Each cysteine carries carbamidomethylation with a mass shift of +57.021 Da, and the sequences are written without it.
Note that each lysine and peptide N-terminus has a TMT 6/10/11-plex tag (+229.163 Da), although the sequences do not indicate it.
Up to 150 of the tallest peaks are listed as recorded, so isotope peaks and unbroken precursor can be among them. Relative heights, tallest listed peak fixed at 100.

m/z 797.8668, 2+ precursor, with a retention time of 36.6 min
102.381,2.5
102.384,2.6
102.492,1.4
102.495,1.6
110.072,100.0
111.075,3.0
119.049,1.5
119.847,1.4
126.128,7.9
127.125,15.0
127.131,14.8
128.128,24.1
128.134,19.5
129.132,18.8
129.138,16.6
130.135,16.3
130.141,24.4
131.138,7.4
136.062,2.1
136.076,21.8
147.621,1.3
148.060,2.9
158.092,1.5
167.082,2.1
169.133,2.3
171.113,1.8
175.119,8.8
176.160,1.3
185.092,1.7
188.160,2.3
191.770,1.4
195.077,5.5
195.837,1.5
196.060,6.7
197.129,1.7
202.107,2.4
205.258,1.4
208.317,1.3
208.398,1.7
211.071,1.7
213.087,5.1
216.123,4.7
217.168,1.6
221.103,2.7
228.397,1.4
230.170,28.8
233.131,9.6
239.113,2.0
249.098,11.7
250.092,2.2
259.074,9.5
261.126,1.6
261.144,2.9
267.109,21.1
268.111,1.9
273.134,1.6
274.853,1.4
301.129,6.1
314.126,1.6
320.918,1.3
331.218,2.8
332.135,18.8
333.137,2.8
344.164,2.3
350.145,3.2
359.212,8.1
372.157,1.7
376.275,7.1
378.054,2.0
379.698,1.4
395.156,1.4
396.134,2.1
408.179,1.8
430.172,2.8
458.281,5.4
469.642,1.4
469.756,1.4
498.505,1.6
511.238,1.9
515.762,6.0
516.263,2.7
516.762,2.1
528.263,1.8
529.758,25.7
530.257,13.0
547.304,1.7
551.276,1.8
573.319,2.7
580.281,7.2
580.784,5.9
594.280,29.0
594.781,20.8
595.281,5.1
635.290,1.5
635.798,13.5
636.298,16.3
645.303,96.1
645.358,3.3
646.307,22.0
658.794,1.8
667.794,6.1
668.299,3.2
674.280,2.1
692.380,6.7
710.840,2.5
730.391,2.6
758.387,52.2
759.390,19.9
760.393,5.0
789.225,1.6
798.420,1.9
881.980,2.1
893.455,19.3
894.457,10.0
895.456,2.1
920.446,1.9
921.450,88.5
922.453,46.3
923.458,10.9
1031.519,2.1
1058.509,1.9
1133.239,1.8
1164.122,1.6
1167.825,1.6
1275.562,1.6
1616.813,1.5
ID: EGNDLYHEM[Oxidation]IE [99%]
Modified residues: oxidation on M9 | Elemental formula: C65[13C]4H104N15[15N]O25S | Explained intensity: 78% | Backbone bonds with an ion: 8 of 10 | Protein match: ATP synthase F(1) complex catalytic subunit beta, mitochondrial (Atp5f1b, P56480) | Protein positions: 242-252 | Organism: Mus musculus
What each peak is: 110.072 is Imm-H | 111.075 is Imm-H 13C | 126.128 is reporter | 127.125 is reporter | 127.131 is reporter | 128.128 is reporter | 128.134 is reporter | 129.132 is reporter | 129.138 is reporter | 130.135 is reporter | 130.141 is reporter | 131.138 is reporter | 136.076 is Imm-Y | 148.060 is y1 | 230.170 is tag ion | 233.131 is int(M[Oxidation]I-CO) | 239.113 is int(HE-CO) | 249.098 is int(HE-H2O) | 261.126 is int(M[Oxidation]I) | 261.144 is y2 | 267.109 is int(HE) | 268.111 is int(HE) 13C | 273.134 is int(YH-CO) | 301.129 is int(YH) | 331.218 is a1 | 359.212 is b1 | 408.179 is y3 | 430.172 is int(YHE) | 529.758 is b7++ | 530.257 is b7++ 13C | 594.280 is b8++ | 594.781 is b8++ 13C | 595.281 is b8++ 13C2 | 645.303 is b4 | 646.307 is b4 13C | 658.794 is b9-H2O++ | 667.794 is b9++ | 668.299 is b9++ 13C | 674.280 is y5 | 730.391 is a5 | 758.387 is b5 | 759.390 is b5 13C | 760.393 is b5 13C2 | 893.455 is a6 | 894.457 is a6 13C | 895.456 is a6 13C2 | 921.450 is b6 | 922.453 is b6 13C | 923.458 is b6 13C2 | 1058.509 is b7

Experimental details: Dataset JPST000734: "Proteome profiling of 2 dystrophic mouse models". This sample is of Mus musculus origin. Sample details: strain: C57BL/6 background; material: tibialis anterior muscle; health: mixed: healthy and Duchenne muscular dystrophy models; time: 16 weeks of age; multiplexed genotypes: wild type, mdx, mdx52 (3 mice each); fraction: IEF fraction 13. The peptides come from proteins digested with trypsin. The peptide ions were fragmented by HCD; the mass spectrometer was Q Exactive.